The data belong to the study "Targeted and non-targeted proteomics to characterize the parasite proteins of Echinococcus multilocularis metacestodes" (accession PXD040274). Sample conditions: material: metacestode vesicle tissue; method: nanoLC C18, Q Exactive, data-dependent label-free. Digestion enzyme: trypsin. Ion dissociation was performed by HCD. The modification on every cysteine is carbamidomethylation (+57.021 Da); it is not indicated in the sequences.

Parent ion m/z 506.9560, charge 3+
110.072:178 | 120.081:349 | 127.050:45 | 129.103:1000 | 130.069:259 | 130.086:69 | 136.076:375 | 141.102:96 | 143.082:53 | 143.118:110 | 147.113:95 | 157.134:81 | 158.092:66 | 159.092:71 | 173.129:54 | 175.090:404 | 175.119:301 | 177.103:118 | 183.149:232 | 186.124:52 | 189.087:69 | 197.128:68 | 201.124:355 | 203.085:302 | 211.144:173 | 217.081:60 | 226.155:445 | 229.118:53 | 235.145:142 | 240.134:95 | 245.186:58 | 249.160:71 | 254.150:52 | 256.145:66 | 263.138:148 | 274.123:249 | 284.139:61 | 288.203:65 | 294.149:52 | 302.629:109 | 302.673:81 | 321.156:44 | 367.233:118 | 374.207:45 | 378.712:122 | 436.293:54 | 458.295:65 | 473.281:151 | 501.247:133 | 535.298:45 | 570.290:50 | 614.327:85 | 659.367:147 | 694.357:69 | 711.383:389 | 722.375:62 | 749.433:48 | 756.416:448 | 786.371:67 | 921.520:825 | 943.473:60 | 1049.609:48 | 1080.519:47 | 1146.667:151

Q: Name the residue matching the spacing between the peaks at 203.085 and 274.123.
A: It works out to 71.038, which fits alanine (A) (residue mass 71.037).

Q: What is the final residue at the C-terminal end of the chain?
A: Arginine, symbol R.

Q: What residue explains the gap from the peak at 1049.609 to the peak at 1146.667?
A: The separation is 97.058, consistent with proline (P) at residue mass 97.053.

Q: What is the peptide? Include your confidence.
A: MAAVPKPLPLYYR, 99%

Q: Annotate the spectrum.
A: 175.119: y1 +R; 501.247: y3 +YY; 614.327: y4 +L; 711.383: y5 +P; 921.520: y7 +PL; 1049.609: y8 +K; 1146.667: y9 +P; 203.085: b2 +MA; 274.123: b3 +A; 158.092: y1-NH3; 321.156: y2-NH3; 694.357: y5-NH3; 175.090: a2; 374.207: internal PLY; 436.293: internal PKPL; 136.076: imm(Y)

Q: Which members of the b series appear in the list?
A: b2 and b3.

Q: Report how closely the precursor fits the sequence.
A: We calculate m/z 506.9549, so the error is +2.2 ppm.

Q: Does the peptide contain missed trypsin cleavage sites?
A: There are none.

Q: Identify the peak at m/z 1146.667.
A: m/z 1146.667 = y9; the last 9 residues (PKPLPLYYR), charge 1+.